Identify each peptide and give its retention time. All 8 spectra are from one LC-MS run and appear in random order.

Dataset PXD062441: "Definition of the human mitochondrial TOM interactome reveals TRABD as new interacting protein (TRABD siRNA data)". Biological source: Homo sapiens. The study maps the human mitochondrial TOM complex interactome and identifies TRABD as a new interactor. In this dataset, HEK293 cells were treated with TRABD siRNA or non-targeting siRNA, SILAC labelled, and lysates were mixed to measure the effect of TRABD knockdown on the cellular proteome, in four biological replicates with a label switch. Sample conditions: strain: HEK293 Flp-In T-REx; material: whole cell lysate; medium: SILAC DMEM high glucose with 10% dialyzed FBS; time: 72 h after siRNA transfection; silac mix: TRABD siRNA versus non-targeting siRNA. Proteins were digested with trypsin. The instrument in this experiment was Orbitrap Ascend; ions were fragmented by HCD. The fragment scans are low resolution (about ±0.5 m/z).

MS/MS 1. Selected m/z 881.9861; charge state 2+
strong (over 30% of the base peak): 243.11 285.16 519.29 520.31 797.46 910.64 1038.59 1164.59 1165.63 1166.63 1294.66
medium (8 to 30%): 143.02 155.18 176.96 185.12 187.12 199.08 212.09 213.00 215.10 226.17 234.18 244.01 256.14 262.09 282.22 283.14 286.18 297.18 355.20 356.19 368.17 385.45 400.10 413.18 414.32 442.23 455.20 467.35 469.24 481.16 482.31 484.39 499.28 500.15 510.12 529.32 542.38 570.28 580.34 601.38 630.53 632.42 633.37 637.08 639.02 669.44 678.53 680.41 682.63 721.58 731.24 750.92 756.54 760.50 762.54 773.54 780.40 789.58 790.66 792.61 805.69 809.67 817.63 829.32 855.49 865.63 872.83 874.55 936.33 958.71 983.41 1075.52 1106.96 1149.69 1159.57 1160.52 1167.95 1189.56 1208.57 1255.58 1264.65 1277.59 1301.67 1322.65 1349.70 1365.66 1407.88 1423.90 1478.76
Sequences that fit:
#1 LEILQQQLQVANEAR[Label:13C(6)15N(4)] 99%
Peaks accounted for: y9 (1038.59), y8 (910.64), b2 (243.11), y11 (1294.66), y7 (797.46), y10 (1166.63), y3-NH3 (368.17), y5 (570.28), b3 (356.19), a2 (215.10), y6 (669.44), b5-NH3 (580.34), y4 (499.28), y2 (256.14), y1 (185.12), y7-NH3 (780.40), y12 (1407.88), b11 (1264.65), b4 (469.24)
Recorded at 57.0 min

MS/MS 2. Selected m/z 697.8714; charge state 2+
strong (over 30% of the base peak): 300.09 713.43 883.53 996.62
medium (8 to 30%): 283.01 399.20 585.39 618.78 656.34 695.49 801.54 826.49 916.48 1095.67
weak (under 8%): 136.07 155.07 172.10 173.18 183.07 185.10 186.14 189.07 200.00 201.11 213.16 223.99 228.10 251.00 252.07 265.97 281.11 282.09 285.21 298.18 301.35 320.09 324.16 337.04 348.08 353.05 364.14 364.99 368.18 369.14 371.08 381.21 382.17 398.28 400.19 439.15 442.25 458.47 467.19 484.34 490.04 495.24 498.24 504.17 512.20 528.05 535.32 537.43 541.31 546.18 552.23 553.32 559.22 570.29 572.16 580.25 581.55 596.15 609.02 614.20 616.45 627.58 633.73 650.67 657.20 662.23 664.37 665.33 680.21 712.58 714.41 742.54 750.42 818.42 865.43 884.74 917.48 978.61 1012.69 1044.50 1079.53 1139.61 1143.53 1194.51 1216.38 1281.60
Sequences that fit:
#1 NGQVIGIGAGQQSR[Label:13C(6)15N(4)] 99%
Peaks accounted for: y9 (883.53), y10 (996.62), y7 (713.43), b3 (300.09), y11 (1095.67), b4 (399.20), y8 (826.49), y5 (585.39), b3-NH3 (283.01), y6 (656.34), y7-H2O (695.49), y7 isotope (714.41), y1 (185.10), b6-NH3 (552.23), b2 (172.10), b3-H2O (282.09), b4-H2O (381.21), a6 (541.31), b5-NH3 (495.24), a5 (484.34), b2-NH3 (155.07), y6 isotope (657.20), b7-H2O (664.37), b6-NH3 isotope (553.32)
Recorded at 29.5 min

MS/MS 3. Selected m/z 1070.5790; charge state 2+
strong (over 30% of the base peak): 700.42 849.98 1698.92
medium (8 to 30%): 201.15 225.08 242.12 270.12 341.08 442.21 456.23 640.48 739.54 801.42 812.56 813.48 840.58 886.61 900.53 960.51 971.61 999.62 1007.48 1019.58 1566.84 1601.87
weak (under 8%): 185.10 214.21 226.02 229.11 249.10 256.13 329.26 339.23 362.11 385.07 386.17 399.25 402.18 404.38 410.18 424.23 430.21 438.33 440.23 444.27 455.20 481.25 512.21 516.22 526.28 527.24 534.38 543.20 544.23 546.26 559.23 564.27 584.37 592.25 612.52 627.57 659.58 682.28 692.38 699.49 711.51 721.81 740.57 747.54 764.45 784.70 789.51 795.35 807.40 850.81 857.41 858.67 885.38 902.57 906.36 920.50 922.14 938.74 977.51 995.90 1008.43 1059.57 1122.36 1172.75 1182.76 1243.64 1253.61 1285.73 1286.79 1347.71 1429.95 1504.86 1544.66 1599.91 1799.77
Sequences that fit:
#1 IQVTPPGFQLVFLPFADDK[Label:13C(6)15N(2)] 99%
Peaks accounted for: y15(2+) (849.98), y15 (1698.92), y6 (700.42), b2 (242.12), b3 (341.08), y7 (813.48), y14 (1601.87), y8 (960.51), b4 (442.21), b2-NH3 (225.08), y14(2+) (801.42), y16(2+) (900.53), a8 (812.56), y2 (270.12), b8 (840.58), y4 (456.23), y10 (1172.75), y13 (1504.86), b4-H2O (424.23), a2 (214.21), y9 (1059.57), y7-H2O (795.35), y3 (385.07), y6-H2O (682.28)
Recorded at 74.1 min

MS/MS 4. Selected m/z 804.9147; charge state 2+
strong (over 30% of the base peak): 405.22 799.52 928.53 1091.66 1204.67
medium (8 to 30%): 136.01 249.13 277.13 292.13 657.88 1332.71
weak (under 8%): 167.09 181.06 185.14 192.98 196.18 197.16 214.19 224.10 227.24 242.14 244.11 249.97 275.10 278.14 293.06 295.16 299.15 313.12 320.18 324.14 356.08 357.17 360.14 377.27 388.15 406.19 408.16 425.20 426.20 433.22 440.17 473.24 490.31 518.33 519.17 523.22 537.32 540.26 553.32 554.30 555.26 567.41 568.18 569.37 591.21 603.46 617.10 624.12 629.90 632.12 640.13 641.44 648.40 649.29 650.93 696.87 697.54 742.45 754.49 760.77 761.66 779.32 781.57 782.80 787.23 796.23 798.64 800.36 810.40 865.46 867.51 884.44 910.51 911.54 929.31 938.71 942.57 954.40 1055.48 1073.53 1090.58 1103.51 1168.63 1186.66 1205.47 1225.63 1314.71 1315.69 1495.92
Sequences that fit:
#1 IYQIYEGTSQIQR[Label:13C(6)15N(4)] 99%
Peaks accounted for: y9 (1091.66), y7 (799.52), y10 (1204.67), y8 (928.53), b3 (405.22), a2 (249.13), imm Y (136.01), y11 (1332.71), b2 (277.13), y11-H2O(2+) (657.88), y5 (641.44), y1 (185.14), y6 (742.45), y9-H2O (1073.53), b4 (518.33), y2 (313.12), b3 isotope (406.19), y3 (426.20), y11-NH3 (1315.69), y2-H2O (295.16), y8-H2O (910.51), b3-NH3 (388.15), y10-H2O (1186.66), y4 (554.30), y11-H2O (1314.71), a4 (490.31), a3 (377.27), b4 isotope (519.17), b6 (810.40), y7 isotope (800.36), y4 isotope (555.26)
Recorded at 43.4 min

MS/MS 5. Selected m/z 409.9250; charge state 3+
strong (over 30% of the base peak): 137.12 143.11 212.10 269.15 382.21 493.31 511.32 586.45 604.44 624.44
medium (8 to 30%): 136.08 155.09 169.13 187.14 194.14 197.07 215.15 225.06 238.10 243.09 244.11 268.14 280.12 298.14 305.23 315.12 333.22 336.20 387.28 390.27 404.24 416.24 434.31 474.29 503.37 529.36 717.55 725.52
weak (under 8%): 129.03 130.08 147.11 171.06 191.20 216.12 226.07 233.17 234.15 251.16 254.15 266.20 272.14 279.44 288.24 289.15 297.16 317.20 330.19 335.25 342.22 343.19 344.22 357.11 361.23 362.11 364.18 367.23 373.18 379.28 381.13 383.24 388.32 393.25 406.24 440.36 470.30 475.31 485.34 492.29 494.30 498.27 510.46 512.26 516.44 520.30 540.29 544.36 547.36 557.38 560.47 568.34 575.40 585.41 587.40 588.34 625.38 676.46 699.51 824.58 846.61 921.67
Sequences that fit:
#1 GIK[Label:13C(6)15N(2)]PVTLELGGK[Label:13C(6)15N(2)] 99%
Peaks accounted for: y3 (269.15), y1-H2O (137.12), y4 (382.21), y5 (511.32), y5-H2O (493.31), a2 (143.11), y6 (624.44), b6 (604.44), y2 (212.10), y1 (155.09), b5 (503.37), y2-H2O (194.14), y7 (725.52), b7 (717.55), b4 (404.24), b4-NH3 (387.28), y10(2+) (529.36), b5-H2O (485.34), y4 isotope (383.24), b8 (846.61), b2 (171.06), y3-H2O (251.16), y8 (824.58), y6 isotope (625.38), y5 isotope (512.26), b7-H2O (699.51)
Recorded at 44.0 min

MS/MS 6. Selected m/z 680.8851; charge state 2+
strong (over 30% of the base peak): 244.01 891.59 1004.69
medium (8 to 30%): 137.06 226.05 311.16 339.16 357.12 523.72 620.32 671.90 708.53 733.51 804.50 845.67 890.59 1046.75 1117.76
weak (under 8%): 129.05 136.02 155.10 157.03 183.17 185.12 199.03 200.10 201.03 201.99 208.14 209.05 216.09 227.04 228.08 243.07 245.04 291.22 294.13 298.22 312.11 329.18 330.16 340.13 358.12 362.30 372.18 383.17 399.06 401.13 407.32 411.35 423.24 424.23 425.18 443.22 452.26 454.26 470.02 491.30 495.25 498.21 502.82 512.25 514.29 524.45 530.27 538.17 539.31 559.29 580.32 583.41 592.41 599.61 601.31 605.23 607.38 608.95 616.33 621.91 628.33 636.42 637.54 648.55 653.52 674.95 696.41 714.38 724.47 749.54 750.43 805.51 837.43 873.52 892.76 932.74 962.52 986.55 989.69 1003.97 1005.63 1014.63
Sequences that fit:
#1 ENLISALEEAK[Label:13C(6)15N(2)]K[Label:13C(6)15N(2)] 99%
Peaks accounted for: y8 (891.59), y9 (1004.69), b2 (244.01), b3 (357.12), b3-H2O (339.16), b2-H2O (226.05), y7 (804.50), precursor-H2O(2+) (671.90), y6 (733.51), y1-H2O (137.06), y10 (1117.76), y5 (620.32), y4 (491.30), y8 isotope (892.76), y8-H2O (873.52), y1 (155.10), b7-NH3 (724.47), y2 (291.22), y3 (362.30), b4-H2O (452.26), a2 (216.09), y9 isotope (1005.63), b3 isotope (358.12), b5-H2O (539.31), a3 (329.18), b6 (628.33), y9-H2O (986.55), y7 isotope (805.51)
Recorded at 54.4 min

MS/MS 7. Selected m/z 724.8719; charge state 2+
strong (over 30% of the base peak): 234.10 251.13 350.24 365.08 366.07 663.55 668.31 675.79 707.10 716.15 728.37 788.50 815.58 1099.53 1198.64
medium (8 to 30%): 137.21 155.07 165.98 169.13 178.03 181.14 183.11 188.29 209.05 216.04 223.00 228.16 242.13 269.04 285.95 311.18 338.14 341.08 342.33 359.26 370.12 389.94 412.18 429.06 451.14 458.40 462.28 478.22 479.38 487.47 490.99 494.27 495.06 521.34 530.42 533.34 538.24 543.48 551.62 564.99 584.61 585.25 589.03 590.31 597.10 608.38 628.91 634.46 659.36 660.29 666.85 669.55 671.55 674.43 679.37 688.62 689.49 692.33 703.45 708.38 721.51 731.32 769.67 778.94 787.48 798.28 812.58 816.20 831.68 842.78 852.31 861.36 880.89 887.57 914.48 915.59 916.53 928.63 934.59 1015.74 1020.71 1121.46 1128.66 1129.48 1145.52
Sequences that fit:
#1 LHVGNISPTC[Carbamidomethyl]TNK[Label:13C(6)15N(2)] 99%
Peaks accounted for: b2 (251.13), y11 (1198.64), y10 (1099.53), y7 (815.58), precursor-H2O(2+) (716.15), y6 (728.37), y6(2+) (365.08), b3 (350.24), y12(2+) (668.31), b6 (634.46), y4 (530.42), b7-H2O (703.45), b7 (721.51), y1 (155.07), y8 (928.63), y3 (370.12), b5 (521.34)
Recorded at 30.5 min

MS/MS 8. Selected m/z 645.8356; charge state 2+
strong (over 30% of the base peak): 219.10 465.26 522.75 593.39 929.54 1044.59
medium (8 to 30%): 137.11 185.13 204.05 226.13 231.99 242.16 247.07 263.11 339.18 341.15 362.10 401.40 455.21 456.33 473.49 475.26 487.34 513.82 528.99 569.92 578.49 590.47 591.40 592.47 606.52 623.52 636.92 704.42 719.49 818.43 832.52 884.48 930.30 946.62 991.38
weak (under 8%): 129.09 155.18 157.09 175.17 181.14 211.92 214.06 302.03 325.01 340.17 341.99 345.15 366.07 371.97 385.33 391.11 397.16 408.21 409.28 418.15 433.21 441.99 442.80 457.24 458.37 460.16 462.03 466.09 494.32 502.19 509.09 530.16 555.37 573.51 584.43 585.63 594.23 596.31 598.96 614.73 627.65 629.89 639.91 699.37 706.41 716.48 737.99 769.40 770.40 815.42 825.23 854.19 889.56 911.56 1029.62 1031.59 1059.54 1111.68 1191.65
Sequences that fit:
#1 VFDPQNDK[Label:13C(6)15N(2)]PSK[Label:13C(6)15N(2)] 99%
Peaks accounted for: y8(2+) (465.26), y8 (929.54), a2 (219.10), y9 (1044.59), y9(2+) (522.75), b3 (362.10), y1-H2O (137.11), y3 (339.18), precursor-H2O(2+) (636.92), y6 (704.42), y4 (475.26), y5 (590.47), y7 (832.52), b2 (247.07), y2 (242.16), b9-H2O (1031.59), y7-NH3 (815.42), y8-H2O (911.56), y1 (155.18), y10 (1191.65)
Recorded at 20.9 min